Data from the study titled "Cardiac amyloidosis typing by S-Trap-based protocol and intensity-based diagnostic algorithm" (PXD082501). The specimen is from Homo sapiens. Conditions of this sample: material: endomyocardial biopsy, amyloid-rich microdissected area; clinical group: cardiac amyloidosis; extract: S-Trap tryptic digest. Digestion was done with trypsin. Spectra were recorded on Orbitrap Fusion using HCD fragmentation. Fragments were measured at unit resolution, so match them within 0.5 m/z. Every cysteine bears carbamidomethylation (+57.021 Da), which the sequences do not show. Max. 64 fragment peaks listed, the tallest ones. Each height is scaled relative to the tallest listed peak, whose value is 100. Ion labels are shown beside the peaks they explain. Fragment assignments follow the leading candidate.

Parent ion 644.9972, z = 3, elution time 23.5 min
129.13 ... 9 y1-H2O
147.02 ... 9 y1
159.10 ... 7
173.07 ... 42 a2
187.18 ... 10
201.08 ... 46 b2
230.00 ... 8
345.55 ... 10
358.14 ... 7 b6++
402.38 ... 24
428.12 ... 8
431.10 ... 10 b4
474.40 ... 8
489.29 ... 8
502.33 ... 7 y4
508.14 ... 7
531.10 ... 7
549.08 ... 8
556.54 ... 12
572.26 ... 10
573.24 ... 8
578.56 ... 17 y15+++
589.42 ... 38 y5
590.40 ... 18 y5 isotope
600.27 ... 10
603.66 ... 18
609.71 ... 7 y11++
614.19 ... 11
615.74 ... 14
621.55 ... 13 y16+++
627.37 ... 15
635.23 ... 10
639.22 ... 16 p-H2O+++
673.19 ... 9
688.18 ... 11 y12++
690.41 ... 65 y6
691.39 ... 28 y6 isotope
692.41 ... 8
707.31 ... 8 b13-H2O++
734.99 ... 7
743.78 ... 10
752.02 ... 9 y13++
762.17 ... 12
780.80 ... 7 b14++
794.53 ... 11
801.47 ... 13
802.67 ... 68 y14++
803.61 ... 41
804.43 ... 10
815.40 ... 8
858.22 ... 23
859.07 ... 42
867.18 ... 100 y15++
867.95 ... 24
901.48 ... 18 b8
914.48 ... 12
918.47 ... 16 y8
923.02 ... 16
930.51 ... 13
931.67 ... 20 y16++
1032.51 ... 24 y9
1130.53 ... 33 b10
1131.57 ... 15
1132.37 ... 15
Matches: {"AEETQRSVNDLTSQRAK": 0.99}
Modifications: none
Formula: C77H133N27O31
Error: +1.9 ppm
Backbone bonds with an ion: 14 of 16
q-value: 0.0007
Taxon: Homo sapiens